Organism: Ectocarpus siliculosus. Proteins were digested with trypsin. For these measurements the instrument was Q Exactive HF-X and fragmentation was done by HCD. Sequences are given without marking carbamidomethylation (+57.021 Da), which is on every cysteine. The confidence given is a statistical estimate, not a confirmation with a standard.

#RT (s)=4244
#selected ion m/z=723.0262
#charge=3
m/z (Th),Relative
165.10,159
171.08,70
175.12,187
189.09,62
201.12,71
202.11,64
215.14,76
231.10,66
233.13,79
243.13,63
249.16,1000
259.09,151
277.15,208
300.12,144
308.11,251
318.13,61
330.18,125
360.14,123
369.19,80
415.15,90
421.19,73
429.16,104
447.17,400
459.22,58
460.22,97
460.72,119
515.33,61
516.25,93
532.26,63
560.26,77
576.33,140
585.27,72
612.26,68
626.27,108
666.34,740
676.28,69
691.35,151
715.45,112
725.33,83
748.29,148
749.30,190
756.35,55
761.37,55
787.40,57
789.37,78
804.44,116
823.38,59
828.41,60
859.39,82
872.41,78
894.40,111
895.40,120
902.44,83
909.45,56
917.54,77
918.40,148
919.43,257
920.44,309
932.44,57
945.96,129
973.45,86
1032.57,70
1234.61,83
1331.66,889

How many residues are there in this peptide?
18 residues in total.

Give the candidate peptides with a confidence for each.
{"YISTEEIPSDDLLDLCKR": "99%"}

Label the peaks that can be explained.
175.12 (y1), 576.33 (y4), 691.35 (y5), 804.44 (y6), 917.54 (y7), 1032.57 (y8), 1234.61 (y10), 1331.66 (y11), 666.34 (y11(2+)), 787.40 (y13(2+)), 902.44 (y15(2+)), 945.96 (y16(2+)), 277.15 (b2), 249.16 (a2), 171.08 (int(ST-H2O)), 189.09 (int(ST)), 201.12 (int(IS)), 215.14 (int(EI-CO)), 231.10 (int(TE)), 243.13 (int(EI)), 259.09 (int(EE)), 300.12 (int(PSD)), 318.13 (int(STE)), 360.14 (int(TEE)), 415.15 (int(PSDD)), 447.17 (int(STEE))

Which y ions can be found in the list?
y1, y4, y5, y6, y7, y8, y10, y11, y13, y15 and y16.